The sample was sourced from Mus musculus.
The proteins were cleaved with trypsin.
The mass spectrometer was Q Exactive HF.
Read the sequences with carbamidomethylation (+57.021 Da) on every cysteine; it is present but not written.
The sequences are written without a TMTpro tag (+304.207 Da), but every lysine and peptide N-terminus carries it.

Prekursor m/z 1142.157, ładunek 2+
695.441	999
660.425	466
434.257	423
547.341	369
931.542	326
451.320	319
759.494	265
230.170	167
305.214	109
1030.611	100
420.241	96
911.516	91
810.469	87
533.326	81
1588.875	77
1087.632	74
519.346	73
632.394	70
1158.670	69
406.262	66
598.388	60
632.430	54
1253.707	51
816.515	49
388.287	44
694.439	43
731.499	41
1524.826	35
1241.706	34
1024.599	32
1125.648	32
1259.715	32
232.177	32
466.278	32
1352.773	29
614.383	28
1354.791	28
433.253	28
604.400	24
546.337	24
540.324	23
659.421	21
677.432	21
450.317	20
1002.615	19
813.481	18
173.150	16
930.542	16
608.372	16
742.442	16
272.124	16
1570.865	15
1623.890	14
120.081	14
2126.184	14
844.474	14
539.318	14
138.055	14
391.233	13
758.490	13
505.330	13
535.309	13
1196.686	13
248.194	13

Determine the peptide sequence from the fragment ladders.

The 2+ precursor at m/z 1142.157 corresponds to a neutral mass of 2282.299 Da.

Reading the y ions from the C-terminus, with water plus a proton (19.018) as the start:
y1 451.320: +432.302 = K(+304.21)
y2 598.388: +147.068 = F
y3 695.441: +97.053 = P
y4 810.469: +115.028 = D
y5 911.516: +101.047 = T
y6 1024.599: +113.083 = L/I
y7 1125.648: +101.049 = T
y8 1196.686: +71.038 = A
y9 1253.707: +57.021 = G
y10 1352.773: +99.066 = V
y12 1524.826: +172.053 = a gap that may be D + G (this step gives no order)
y13 1623.890: +99.064 = V
Step from the final y ion to the whole peptide (MH+): 659.42 = a gap, left open

b ladder as read from the N-terminus, with a proton (1.007) as the base:
b1 434.257: +433.250 = E with the terminal +304.21
b2 547.341: +113.084 = L/I
b3 660.425: +113.084 = L/I
b4 759.494: +99.069 = V
b5 816.515: +57.021 = G
b6 931.542: +115.027 = D
b7 1030.611: +99.069 = V
b8 1087.632: +57.021 = G
b9 1158.670: +71.038 = A
b10 1259.715: +101.045 = T
b? 1588.875: +329.160 = a gap, left open
From the end of the b ladder to the whole peptide (MH+, less water): 676.42 = a gap, left open

The peptide in the match is EILVGDVGATITDPFK, at 2282.302 Da by calculation. Caveat: nothing in these steps tells L from I.

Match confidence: near certain
Fragment annotation: y3 695.441, b3 660.425, b1 434.257, b2 547.341, b6 931.542, y1 451.320, b4 759.494, intact tag 305.214, b7 1030.611, y5 911.516, y4 810.469, b13 1588.875, b8 1087.632, a2 519.346, b9 1158.670, a1 406.262, y2 598.388, a3 632.430, y9 1253.707, b5 816.515, a4 731.499, y12 1524.826, b10-H2O 1241.706, y6 1024.599, y7 1125.648, b10 1259.715, y10 1352.773, b11-H2O 1354.791, y3-H2O 677.432, a7 1002.615, internal VGD 272.124, b13-H2O 1570.865, y13 1623.890, immonium F 120.081, y8 1196.686